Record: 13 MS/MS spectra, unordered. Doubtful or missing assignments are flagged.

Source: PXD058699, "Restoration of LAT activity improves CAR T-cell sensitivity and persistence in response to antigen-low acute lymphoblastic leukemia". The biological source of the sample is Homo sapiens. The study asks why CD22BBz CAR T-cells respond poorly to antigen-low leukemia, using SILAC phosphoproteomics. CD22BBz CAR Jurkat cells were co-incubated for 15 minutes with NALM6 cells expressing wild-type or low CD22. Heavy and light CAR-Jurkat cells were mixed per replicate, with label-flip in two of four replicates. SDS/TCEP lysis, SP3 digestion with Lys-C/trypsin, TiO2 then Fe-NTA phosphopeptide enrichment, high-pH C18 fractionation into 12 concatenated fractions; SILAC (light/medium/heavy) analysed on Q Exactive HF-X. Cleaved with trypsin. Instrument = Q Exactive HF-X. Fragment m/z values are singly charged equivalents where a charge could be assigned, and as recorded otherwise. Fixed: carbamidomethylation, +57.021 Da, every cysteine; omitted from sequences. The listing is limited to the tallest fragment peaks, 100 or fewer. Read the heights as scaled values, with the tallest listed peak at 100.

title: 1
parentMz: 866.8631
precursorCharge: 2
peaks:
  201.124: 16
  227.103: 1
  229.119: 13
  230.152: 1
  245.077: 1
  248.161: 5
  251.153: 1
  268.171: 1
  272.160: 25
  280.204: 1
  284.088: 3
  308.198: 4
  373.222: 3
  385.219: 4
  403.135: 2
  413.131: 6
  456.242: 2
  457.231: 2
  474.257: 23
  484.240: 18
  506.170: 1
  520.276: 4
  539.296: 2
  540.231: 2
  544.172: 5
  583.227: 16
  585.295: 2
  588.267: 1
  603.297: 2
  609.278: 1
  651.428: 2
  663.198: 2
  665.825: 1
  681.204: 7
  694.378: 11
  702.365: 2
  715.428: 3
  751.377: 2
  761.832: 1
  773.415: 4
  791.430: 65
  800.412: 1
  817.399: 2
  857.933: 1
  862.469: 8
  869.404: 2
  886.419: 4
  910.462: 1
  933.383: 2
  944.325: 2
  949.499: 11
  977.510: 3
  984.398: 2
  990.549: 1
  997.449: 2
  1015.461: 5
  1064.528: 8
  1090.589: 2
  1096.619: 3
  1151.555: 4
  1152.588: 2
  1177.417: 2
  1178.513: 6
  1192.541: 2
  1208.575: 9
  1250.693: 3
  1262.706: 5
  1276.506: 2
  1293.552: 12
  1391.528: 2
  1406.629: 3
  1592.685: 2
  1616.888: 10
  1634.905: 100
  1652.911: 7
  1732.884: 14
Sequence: DIIDYES[Phospho]DVEPETK
Reliability: 0.99
Other contenders: none in contention
Chemical formula: C71H110N15O33P; Theoretical neutral mass: 1731.7128 Da; Precursor error: -0.7 ppm
Explained peaks: y2 +TK = 248.16; y4 +PE = 474.26; y5 +E = 603.30; y6 +V = 702.37; y7 +D = 817.40; y8 +S[Phospho] = 984.40; y10 +YE = 1276.51; y11 +D = 1391.53; b2 +DI = 229.12; b4 +ID = 457.23; y2-H2O = 230.15; y4-H2O = 456.24; y5-H2O = 585.30; y8-H3PO4 = 886.42; y9-H3PO4 = 1015.46; y10-H3PO4 = 1178.51; y11-H3PO4 = 1293.55; y12-H3PO4 = 1406.63; b8-H3PO4 = 933.38; a2 = 201.12

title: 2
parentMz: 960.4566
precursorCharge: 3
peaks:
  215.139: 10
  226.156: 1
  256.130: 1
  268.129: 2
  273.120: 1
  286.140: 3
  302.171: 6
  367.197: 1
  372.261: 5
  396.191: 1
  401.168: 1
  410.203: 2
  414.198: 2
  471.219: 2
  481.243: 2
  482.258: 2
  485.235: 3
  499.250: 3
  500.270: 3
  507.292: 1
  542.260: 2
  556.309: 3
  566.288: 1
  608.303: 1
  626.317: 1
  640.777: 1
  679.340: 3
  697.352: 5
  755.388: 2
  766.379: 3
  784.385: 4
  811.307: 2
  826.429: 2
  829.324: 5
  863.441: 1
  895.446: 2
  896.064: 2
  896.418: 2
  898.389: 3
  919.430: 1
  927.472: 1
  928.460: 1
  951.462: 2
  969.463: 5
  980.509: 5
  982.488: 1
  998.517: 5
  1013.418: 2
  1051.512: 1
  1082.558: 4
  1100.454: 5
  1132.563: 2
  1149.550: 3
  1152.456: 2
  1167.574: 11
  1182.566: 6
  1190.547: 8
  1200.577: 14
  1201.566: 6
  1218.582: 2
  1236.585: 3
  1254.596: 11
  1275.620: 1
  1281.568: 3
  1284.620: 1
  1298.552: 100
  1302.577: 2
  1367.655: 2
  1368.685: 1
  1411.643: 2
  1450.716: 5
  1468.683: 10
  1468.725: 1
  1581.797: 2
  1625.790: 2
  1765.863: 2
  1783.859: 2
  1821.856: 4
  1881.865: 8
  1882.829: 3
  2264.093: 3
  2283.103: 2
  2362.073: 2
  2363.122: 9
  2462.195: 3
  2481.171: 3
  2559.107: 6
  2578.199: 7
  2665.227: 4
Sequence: TLSPTPASATAPTSQGIPTSDEEST[Phospho]PKK
Reliability: 0.75
Other contenders: TLSPTPASATAPTSQGIPTSDEES[Phospho]TPKK, 0.25
Too few site-determining ions to place the modification firmly.
Explained peaks, assuming the first: y3 +PKK = 372.26; y7 = 898.39; y8 +D = 1013.42; y9 +S = 1100.45; y11 +PT = 1298.55; y12 +I = 1411.64; y13 +G = 1468.68; y17 = 1881.87; y23++ = 1190.55; y24 +T = 2481.17; y25 +P = 2578.20; y26 +S = 2665.23; b2 +TL = 215.14; b3 +S = 302.17; b5 +PT = 500.27; b8 +PAS = 755.39; b9 +A = 826.43; b10 +T = 927.47; b11 +A = 998.52; b16 = 1468.73; b17 +I = 1581.80; y11-H3PO4 = 1200.58; y11-H2O++ = 640.78; y17-H3PO4 = 1783.86; y23-H2O = 2362.07; b5-H2O = 482.26; b11-H2O = 980.51; b16-H2O = 1450.72; int PK = 226.16; int PAS = 256.13; int SPT-H2O = 268.13; int SQG = 273.12; int SPT = 286.14; int PTPA = 367.20; int PTSD = 401.17; int PTSQ = 414.20; int PTSQG = 471.22; int PASATA = 499.25

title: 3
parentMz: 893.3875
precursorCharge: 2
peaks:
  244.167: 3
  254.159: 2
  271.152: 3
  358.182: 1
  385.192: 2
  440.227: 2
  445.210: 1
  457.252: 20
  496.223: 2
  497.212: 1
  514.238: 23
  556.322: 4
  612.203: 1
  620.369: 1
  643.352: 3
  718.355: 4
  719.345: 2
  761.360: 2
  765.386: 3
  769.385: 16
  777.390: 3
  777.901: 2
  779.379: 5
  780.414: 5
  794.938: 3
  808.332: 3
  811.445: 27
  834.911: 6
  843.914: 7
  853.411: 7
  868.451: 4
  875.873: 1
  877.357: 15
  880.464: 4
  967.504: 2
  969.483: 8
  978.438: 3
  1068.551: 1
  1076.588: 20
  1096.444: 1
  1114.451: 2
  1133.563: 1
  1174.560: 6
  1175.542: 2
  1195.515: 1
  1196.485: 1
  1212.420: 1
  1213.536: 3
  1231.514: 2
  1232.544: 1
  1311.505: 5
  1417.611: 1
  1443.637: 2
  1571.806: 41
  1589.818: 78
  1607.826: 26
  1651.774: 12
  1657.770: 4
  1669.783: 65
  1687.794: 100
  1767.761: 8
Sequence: RNSSS[Phospho]PVS[Phospho]PASVPGQR
Reliability: 0.98
Other contenders: none in contention
Chemical formula: C66H114N24O30P2; Theoretical neutral mass: 1784.7608 Da; Precursor error: -0.2 ppm
Explained peaks: y4 = 457.25; y5 +V = 556.32; y6 +S = 643.35; y8 +PA = 811.45; y9 +S[Phospho] = 978.44; y11 +PV = 1174.56; b2 +RN = 271.15; b3 +S = 358.18; b4 +S = 445.21; b7 +S[Phospho]PV = 808.33; y4-NH3 = 440.23; y9-H3PO4 = 880.46; y11-H3PO4 = 1076.59; b5-H3PO4 = 514.24; b8-H3PO4 = 877.36; b12-H2O = 1311.51

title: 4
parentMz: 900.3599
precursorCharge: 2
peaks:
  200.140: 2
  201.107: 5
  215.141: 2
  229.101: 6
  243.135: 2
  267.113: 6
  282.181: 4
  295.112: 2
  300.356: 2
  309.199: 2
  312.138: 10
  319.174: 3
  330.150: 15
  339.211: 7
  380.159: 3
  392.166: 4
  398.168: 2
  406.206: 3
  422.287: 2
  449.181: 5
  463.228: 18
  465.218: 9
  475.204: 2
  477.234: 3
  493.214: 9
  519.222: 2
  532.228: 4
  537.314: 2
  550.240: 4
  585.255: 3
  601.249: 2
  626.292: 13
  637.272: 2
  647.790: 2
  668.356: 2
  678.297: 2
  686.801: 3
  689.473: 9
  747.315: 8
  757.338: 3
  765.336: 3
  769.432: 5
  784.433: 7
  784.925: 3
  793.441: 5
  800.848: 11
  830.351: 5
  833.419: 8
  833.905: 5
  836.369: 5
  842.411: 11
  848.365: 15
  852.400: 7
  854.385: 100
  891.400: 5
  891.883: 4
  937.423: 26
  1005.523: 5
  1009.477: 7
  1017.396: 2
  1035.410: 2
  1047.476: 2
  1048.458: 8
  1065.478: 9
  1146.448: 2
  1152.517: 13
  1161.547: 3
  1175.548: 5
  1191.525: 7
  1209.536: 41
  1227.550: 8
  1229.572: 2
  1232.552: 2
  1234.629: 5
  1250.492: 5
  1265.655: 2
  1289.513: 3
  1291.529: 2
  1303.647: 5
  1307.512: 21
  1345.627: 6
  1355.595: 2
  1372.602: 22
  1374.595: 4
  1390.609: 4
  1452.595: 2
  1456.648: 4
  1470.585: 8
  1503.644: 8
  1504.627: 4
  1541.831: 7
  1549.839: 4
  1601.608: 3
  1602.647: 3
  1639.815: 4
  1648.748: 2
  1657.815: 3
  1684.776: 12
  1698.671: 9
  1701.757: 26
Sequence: TPMYGSQT[Phospho]PMYGSGSR
Reliability: 0.99
Other contenders: none in contention
Chemical formula: C72H111N20O28PS2; Theoretical neutral mass: 1798.7056 Da; Precursor error: -0.2 ppm
Explained peaks: y3 +GSR = 319.17; y4 +S = 406.21; y5 +G = 463.23; y6 +Y = 626.29; y7 +M = 757.34; y8 +P = 854.39; y9 +T[Phospho] = 1035.41; y11 +SQ = 1250.49; y12 +G = 1307.51; y13 +Y = 1470.59; y14 +M = 1601.61; y15 +P = 1698.67; b3 +TPM = 330.15; b4 +Y = 493.21; b5 +G = 550.24; b6 +S = 637.27; y8-H2O = 836.37; y9-H3PO4 = 937.42; y9-H2O = 1017.40; y10-H3PO4 = 1065.48; y11-H3PO4 = 1152.52; y12-H3PO4 = 1209.54; y12-H2O = 1289.51; y13-H3PO4 = 1372.60; y13-H3PO4++ = 686.80; y14-H3PO4 = 1503.64; y15-H3PO4++ = 800.85; b3-H2O = 312.14; b4-H2O = 475.20; b5-H2O = 532.23; b7-H2O = 747.32; b8-H3PO4 = 848.37; a4 = 465.22; int PM-CO = 201.11; int PM = 229.10; int MY = 295.11; int PMY = 392.17

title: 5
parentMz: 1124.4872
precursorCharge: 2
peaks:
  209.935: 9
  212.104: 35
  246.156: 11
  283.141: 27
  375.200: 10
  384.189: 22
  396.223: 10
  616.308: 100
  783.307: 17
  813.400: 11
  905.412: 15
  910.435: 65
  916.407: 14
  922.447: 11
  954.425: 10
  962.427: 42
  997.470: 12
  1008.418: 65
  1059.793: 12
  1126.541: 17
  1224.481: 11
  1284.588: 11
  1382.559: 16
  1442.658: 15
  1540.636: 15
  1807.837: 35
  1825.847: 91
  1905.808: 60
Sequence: LIPNATGTGT[Phospho]FSPGAS[Phospho]PGSEAR
Reliability: 0.50
Other contenders: LIPNATGTGTFS[Phospho]PGAS[Phospho]PGSEAR, 0.30; LIPNATGT[Phospho]GTFSPGAS[Phospho]PGSEAR, 0.05
Too few site-determining ions to place the modification firmly.
Explained peaks, assuming the first: y2 +AR = 246.16; y3 +E = 375.20; y6 +PGS = 616.31; y7 +S[Phospho] = 783.31; y10 +PGA = 1008.42; y10-H3PO4 = 910.44; y11-H3PO4 = 997.47; y16-H3PO4 = 1540.64; y20-H3PO4++ = 962.43; int PN = 212.10; int PNA = 283.14; int PNAT = 384.19; int IPNA = 396.22

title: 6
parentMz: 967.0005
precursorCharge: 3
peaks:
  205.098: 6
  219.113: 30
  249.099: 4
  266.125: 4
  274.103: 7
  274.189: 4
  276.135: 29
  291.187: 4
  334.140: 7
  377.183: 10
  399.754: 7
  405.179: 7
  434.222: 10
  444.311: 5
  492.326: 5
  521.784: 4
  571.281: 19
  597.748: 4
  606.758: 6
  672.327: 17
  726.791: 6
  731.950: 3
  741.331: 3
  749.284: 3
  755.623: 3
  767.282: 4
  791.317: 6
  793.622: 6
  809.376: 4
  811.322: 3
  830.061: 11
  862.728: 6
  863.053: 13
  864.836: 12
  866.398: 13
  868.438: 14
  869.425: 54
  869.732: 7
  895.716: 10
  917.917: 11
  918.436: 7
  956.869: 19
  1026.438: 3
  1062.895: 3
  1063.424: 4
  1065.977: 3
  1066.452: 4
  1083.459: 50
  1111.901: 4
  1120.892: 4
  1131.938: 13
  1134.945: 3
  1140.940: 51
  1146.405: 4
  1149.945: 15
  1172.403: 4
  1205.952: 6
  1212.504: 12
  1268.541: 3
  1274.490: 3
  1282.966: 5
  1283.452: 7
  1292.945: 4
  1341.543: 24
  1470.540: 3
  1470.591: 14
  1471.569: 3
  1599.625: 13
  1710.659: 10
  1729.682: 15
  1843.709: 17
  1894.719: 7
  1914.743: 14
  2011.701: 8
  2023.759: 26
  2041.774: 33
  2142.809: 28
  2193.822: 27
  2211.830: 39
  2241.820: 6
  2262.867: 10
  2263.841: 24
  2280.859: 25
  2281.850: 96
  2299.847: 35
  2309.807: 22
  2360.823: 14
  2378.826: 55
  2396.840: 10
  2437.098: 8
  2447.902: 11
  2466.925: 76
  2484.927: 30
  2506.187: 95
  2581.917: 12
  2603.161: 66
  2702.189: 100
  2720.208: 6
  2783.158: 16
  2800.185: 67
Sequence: AFGESS[Phospho]TES[Phospho]DEEEEEGCGHTHCVR
Reliability: 0.45
Other contenders: AFGES[Phospho]STES[Phospho]DEEEEEGCGHTHCVR, 0.30; AFGESST[Phospho]ES[Phospho]DEEEEEGCGHTHCVR, 0.25
Too few site-determining ions to place the modification firmly.
Explained peaks, assuming the first: y2 +VR = 274.19; y3 +C = 434.22; y4 +H = 571.28; y5 +T = 672.33; y6 +H = 809.38; y7 +G = 866.40; y8 +C = 1026.44; y9 +G = 1083.46; y10 +E = 1212.50; y10++ = 606.76; y11 +E = 1341.54; y12 +E = 1470.59; y13 +E = 1599.63; y14++ +E = 864.84; y15 +D = 1843.71; y18++ +TES[Phospho] = 1120.89; b2 +AF = 219.11; b3 +G = 276.14; b4 +E = 405.18; y10-H2O++ = 597.75; y12-H2O++ = 726.79; y14-H2O = 1710.66; y16-H3PO4++ = 956.87; y17-H3PO4 = 2041.77; y18-H3PO4 = 2142.81; y18-H2O++ = 1111.90; y19-H3PO4 = 2309.81; y20-H3PO4 = 2396.84; b8-H3PO4 = 791.32; a4 = 377.18; int GES = 274.10; int FGE = 334.14

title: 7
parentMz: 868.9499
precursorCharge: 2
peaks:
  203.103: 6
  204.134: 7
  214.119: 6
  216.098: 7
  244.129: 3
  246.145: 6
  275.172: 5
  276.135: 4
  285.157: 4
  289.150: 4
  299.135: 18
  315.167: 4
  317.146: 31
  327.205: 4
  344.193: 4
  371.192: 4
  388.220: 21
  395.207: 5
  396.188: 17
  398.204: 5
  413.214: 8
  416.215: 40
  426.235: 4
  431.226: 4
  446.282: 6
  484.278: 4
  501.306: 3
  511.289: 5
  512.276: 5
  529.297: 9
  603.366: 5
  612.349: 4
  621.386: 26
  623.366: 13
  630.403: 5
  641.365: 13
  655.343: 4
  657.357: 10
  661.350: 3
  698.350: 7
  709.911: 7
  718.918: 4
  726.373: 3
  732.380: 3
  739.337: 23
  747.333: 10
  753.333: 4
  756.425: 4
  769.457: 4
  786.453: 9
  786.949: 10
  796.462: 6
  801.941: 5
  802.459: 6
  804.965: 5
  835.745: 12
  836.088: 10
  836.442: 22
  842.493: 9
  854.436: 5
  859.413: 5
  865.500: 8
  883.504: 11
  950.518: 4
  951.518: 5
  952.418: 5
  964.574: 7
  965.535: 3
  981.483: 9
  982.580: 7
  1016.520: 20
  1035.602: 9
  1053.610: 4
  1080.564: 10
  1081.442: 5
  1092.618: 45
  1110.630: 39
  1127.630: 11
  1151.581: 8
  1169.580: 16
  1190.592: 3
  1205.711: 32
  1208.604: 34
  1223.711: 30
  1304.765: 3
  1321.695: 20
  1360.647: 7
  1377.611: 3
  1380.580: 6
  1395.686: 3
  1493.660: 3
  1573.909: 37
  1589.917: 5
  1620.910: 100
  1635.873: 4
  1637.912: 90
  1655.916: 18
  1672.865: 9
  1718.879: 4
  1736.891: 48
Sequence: TTNVLGAVNKPLSS[Phospho]AGK
Reliability: 0.70
Other contenders: TTNVLGAVNKPLS[Phospho]SAGK, 0.25
Too few site-determining ions to place the modification firmly.
Explained peaks, assuming the first: y2 +GK = 204.13; y3 +A = 275.17; y7 = 739.34; y9 +NK = 981.48; y11 +AV = 1151.58; y12 +G = 1208.60; y13 +L = 1321.70; y13++ = 661.35; b2 +TT = 203.10; b3 +N = 317.15; b4 +V = 416.22; b5 +L = 529.30; b7 +GA = 657.36; b8 +V = 756.43; y4-H3PO4 = 344.19; y5-H3PO4 = 431.23; y7-H3PO4 = 641.37; y8-H3PO4 = 769.46; y9-H3PO4 = 883.50; y10-H3PO4 = 982.58; y11-H3PO4 = 1053.61; y12-H3PO4 = 1110.63; y12-H2O = 1190.59; y13-H3PO4 = 1223.71; y15-H3PO4++ = 718.92; b3-H2O = 299.14; b4-H2O = 398.20; b5-H2O = 511.29; b5-NH3 = 512.28; a3 = 289.15; a4 = 388.22; a5 = 501.31; parent = 1736.89; int AVN = 285.16; int TNV = 315.17; int NVL = 327.21

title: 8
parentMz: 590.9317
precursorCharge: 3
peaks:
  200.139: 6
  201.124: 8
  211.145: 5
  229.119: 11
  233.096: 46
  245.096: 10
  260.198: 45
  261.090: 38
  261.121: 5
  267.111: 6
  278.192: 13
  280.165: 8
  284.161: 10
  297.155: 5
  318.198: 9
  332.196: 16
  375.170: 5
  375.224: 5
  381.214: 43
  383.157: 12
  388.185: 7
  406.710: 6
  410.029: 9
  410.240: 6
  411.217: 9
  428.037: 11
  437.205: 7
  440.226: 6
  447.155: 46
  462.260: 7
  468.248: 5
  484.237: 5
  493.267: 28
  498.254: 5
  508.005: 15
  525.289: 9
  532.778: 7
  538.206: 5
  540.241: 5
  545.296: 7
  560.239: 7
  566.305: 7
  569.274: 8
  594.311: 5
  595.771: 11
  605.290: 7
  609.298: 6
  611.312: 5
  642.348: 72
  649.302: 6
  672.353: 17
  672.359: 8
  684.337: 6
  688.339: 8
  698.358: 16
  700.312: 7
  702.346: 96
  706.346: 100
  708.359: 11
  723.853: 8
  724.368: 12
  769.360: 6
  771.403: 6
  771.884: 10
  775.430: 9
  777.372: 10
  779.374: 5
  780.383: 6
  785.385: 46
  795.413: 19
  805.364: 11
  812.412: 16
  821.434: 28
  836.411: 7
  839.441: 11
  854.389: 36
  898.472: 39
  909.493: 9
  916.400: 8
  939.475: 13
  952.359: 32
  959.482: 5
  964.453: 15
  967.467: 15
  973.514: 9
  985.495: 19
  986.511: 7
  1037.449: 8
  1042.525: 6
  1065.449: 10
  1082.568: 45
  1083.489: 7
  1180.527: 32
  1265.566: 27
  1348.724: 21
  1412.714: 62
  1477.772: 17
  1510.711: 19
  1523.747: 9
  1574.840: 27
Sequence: MEVDRS[Phospho]PGLPM[Oxidation]SDLK
Reliability: 0.99
Other contenders: none in contention
Chemical formula: C70H120N19O28PS2; Theoretical neutral mass: 1769.7729 Da; Precursor error: +0.2 ppm
Explained peaks: y2 +LK = 260.20; y3 +D = 375.22; y4 +S = 462.26; y5 +M[Oxidation] = 609.30; y6 +P = 706.35; y9 +PGL = 973.51; y13 = 1510.71; b2 +ME = 261.09; b8 = 952.36; b9 +L = 1065.45; y5-CH4SO = 545.30; y6-CH4SO = 642.35; y6-H2O = 688.34; y10-H3PO4 = 1042.53; y13-H3PO4 = 1412.71; b6-H3PO4 = 700.31; b8-H3PO4 = 854.39; b9-H3PO4 = 967.47; b9-H3PO4++ = 484.24; a2 = 233.10; a9 = 1037.45; int PM[Oxidation]SD = 447.16; int VDRS[Phospho] = 538.21; int PM[Oxidation]SDL = 560.24

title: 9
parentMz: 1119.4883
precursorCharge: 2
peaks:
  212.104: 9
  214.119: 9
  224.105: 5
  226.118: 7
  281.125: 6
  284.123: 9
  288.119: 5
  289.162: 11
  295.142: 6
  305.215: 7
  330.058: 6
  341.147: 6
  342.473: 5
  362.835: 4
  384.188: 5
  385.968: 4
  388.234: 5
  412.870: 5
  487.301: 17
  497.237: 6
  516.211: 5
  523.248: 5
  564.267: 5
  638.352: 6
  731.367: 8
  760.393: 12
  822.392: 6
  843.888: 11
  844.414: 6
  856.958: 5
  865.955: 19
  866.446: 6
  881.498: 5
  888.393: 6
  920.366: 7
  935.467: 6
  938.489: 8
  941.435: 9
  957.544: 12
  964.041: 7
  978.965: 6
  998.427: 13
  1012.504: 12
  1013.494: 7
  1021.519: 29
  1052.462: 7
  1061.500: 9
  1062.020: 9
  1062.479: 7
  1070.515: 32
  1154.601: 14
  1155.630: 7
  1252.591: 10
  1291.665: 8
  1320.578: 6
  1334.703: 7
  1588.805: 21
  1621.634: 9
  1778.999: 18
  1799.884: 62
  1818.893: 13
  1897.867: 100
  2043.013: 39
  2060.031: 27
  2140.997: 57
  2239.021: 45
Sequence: LEPNS[Phospho]PMHGGT[Phospho]LLEDVVGGR
Reliability: 0.99
Other contenders: none in contention
Chemical formula: C88H146N26O36P2S; Theoretical neutral mass: 2236.9589 Da; Precursor error: +1.4 ppm
Explained peaks: y3 +GGR = 289.16; y4 +V = 388.23; y5 +V = 487.30; y7 +ED = 731.37; y9 +LL = 957.54; y12 +GGT[Phospho] = 1252.59; y18++ = 998.43; y12-H3PO4 = 1154.60; y13-H3PO4 = 1291.67; y15-H3PO4++ = 760.39; y16-H3PO4++ = 843.89; y18-H3PO4 = 1897.87; b5-H3PO4 = 523.25; b8-H3PO4 = 888.39; parent-H3PO4++ = 1070.52; int VGG = 214.12; int EPN = 341.15

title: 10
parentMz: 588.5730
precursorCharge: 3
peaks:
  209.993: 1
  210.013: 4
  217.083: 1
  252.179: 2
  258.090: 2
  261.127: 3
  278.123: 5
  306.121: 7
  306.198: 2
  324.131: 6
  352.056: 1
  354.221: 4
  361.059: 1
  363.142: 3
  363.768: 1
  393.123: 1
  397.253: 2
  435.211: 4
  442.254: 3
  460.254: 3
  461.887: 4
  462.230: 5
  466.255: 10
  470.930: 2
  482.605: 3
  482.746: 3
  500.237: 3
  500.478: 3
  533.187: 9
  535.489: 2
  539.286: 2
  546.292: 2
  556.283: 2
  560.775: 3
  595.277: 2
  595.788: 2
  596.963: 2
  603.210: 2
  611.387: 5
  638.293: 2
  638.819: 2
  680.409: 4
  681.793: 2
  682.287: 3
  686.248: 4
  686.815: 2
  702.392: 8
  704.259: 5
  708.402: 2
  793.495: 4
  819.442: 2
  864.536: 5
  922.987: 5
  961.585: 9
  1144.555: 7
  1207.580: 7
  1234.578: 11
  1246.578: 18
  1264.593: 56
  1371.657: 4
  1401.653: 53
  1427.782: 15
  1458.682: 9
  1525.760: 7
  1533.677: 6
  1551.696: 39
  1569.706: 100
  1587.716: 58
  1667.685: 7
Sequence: no peptide assigned

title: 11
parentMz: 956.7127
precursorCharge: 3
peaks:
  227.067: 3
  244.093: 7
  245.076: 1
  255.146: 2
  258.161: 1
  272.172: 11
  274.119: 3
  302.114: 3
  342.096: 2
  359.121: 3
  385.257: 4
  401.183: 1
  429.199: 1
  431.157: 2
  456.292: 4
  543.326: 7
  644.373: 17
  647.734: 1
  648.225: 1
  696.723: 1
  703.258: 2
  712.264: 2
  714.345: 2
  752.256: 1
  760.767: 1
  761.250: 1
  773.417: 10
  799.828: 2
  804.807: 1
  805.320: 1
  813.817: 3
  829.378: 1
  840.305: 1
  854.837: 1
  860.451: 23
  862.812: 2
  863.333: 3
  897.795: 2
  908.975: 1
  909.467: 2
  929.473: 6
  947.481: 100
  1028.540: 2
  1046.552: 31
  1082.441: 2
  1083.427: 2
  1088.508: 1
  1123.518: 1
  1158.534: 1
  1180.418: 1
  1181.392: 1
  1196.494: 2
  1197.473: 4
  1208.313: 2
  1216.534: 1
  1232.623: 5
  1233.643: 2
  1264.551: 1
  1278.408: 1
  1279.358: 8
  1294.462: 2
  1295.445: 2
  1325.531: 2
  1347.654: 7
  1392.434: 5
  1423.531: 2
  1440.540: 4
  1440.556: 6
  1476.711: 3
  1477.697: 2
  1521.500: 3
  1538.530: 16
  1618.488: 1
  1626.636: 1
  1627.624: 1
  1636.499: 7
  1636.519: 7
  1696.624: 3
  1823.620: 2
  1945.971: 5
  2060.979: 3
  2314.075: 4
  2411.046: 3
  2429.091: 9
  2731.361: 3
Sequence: unknown

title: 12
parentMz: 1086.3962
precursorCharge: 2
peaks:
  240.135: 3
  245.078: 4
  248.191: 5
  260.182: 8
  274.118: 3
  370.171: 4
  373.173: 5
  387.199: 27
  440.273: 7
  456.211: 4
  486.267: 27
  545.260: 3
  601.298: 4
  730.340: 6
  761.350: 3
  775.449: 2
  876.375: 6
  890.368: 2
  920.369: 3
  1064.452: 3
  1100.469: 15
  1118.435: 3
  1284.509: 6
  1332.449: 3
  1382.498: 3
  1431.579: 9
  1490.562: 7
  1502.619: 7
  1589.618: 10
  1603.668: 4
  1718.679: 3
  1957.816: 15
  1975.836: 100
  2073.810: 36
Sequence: KEDTAFS[Phospho]DWS[Phospho]DEDVPDR
Reliability: 0.98
Other contenders: none in contention
Chemical formula: C85H124N22O41P2; Theoretical neutral mass: 2170.7770 Da; Precursor error: +0.4 ppm
Explained peaks: y3 +PDR = 387.20; y4 +V = 486.27; y5 +D = 601.30; y6 +E = 730.34; b3 +KED = 373.17; b5 +TA = 545.26; y3-NH3 = 370.17; y9-H3PO4 = 1100.47; y11-H3PO4 = 1382.50; b2-H2O = 240.14; b4-H2O = 456.21; b7-H3PO4 = 761.35; b8-H3PO4 = 876.38

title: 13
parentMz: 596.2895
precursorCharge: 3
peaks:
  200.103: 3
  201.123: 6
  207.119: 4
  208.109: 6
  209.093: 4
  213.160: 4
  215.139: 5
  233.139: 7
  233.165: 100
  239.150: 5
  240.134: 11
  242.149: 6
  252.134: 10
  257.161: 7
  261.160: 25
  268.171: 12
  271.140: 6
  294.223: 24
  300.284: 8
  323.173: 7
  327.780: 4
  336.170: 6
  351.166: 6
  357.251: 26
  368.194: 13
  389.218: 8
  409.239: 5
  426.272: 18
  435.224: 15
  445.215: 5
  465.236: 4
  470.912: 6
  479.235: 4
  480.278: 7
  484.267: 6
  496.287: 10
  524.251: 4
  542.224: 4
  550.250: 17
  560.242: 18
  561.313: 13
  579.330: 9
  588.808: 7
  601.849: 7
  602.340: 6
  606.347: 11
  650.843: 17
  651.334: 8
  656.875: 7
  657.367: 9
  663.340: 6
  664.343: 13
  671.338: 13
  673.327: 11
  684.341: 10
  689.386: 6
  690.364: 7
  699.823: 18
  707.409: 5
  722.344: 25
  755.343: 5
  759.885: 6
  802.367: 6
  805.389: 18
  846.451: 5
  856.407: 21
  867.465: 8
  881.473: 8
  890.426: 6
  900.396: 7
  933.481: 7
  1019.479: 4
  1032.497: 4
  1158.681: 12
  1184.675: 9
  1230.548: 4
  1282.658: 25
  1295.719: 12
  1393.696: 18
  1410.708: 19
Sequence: no peptide assigned